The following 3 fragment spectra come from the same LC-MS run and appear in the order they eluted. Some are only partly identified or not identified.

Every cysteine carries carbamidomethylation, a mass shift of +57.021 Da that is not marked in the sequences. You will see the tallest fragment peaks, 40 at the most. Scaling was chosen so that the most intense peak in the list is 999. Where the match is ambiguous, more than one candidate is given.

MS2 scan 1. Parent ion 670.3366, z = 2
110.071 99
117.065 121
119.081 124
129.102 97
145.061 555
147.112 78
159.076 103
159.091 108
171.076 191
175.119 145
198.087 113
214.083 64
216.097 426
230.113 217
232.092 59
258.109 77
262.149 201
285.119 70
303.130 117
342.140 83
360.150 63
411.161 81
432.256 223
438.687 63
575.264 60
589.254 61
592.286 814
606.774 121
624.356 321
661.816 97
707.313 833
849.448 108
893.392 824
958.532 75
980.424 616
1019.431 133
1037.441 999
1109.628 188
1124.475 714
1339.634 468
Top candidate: none found
Observed mass: 1338.659 Da
A peptide near this m/z would explain some peaks: SGASGSWDCGLSR (2+), giving b2+ 145.061, y1+ 175.119, b3+ 216.097, y2+ 262.149, b4+ 303.130, b5+ 360.150, y4+ 432.256, y5+ 592.286, y6+ 707.313, y7+ 893.392, y8+ 980.424, y9+ 1037.441, y10+ 1124.475

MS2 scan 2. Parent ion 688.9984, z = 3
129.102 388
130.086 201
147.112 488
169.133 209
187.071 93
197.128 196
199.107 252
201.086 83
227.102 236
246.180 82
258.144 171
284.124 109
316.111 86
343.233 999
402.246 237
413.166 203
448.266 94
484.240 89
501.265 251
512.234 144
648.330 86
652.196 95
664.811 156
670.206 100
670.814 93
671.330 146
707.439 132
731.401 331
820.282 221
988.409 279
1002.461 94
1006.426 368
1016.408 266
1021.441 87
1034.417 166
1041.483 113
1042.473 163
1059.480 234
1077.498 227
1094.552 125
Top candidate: unassigned
Observed mass: 2063.973 Da

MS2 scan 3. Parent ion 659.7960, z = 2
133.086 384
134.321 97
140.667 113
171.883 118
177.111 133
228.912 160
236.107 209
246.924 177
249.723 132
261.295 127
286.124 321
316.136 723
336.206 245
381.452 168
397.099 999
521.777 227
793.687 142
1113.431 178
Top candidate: unidentified
Observed mass: 1317.577 Da

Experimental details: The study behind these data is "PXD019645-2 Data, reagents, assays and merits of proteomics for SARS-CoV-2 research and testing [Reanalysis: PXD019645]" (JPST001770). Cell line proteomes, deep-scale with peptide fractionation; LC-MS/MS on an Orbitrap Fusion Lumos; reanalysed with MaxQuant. The digest was prepared with trypsin. Instrument for these spectra: Orbitrap Fusion Lumos.